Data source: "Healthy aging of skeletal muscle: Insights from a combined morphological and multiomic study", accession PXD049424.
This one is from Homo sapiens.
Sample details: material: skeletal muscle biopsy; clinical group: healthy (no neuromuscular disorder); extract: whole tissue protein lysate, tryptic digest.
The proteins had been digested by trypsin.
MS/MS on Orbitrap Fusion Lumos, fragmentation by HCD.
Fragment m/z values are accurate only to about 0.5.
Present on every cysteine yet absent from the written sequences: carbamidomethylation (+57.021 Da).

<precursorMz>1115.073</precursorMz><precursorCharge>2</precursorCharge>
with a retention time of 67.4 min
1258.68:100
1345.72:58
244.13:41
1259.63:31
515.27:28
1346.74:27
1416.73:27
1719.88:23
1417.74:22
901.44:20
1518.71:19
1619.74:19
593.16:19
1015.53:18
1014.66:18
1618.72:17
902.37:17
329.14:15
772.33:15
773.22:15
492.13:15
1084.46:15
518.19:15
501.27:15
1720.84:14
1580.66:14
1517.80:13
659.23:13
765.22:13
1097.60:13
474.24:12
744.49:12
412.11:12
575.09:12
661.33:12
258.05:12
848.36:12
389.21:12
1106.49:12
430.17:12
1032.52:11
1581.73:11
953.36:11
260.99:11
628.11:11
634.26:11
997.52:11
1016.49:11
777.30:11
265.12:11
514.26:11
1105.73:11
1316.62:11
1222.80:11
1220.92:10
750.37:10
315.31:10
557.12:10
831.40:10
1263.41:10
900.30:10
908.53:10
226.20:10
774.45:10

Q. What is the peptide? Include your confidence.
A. GTSTYTTTASPFLEGTVSLAPK 99%

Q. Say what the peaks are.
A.
226.20 → y2-H2O
244.13 → y2
315.31 → y3
329.14 → b4-H2O
492.13 → b5-H2O
515.27 → y5
593.16 → b6-H2O
772.33 → y8
901.44 → y9
953.36 → b10-H2O
997.52 → y10-NH3
1014.66 → y10
1258.68 → y12
1259.63 → y12 isotope
1345.72 → y13
1346.74 → y13 isotope
1416.73 → y14
1417.74 → y14 isotope
1517.80 → y15
1618.72 → y16
1619.74 → y16 isotope
1719.88 → y17
1720.84 → y17 isotope

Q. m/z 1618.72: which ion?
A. It is y16 at m/z 1618.72: the last 16 residues (TTASPFLEGTVSLAPK), charge 1+.

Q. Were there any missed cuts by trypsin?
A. None.